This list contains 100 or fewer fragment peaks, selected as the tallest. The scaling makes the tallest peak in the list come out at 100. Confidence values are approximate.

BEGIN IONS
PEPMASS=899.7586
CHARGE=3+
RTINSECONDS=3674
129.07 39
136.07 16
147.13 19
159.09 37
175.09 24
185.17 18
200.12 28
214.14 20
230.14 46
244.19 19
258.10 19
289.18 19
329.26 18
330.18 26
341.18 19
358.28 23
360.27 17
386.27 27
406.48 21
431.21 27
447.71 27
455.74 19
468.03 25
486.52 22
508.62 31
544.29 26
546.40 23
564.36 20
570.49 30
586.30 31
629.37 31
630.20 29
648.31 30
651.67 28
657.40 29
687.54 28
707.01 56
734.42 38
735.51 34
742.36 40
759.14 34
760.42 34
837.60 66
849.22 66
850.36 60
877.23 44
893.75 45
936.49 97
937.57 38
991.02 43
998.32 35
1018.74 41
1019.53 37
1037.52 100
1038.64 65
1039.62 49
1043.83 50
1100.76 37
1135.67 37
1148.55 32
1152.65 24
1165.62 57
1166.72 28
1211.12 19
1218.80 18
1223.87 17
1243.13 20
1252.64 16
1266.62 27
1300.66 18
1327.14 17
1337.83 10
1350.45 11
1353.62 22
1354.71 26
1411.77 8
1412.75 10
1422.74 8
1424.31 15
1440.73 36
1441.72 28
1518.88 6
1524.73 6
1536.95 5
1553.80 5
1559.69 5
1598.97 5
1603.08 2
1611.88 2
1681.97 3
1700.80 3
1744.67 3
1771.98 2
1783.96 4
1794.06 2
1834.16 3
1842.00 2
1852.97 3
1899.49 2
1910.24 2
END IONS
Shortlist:
#1 AASQNSSLWAQLSSTQTSDSTDAAAAK 0.99
Modifications: none; Elemental formula: C110H177N33O46; Cleavages seen: 17 of 26; Organism: Homo sapiens; Measured neutral mass: 2696.254 Da; Order taken from the database: A1-S3, N5-W9, S18-D19, S20-T21
Fragment matches:
129.07: y1-H2O
147.13: y1
159.09: Imm-W
200.12: y2-H2O
230.14: b3
289.18: y3
330.18: a4
341.18: b4-NH3
358.28: b4
360.27: y4
431.21: y5
546.40: y6
734.42: y8
742.36: b8-NH3
877.23: y18++
893.75: p-H2O+++
936.49: y10
937.57: y10 M+1
1037.52: y11
1038.64: y11 M+1
1148.55: y12-NH3
1165.62: y12
1166.72: y12 M+1
1266.62: y13
1353.62: y14
1422.74: y15-H2O
1440.73: y15
1441.72: y15 M+1
1553.80: y16
1681.97: y17

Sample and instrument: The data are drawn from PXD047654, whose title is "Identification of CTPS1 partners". The biological material was derived from Homo sapiens. The sample: strain: HEK293T; material: cells; extract: GFP-Trap immunoprecipitate, on-bead tryptic digest. The protein sample was treated with trypsin for digestion. MS/MS on Orbitrap Fusion, fragmentation by HCD. Expect fragment mass errors of up to 0.5 m/z.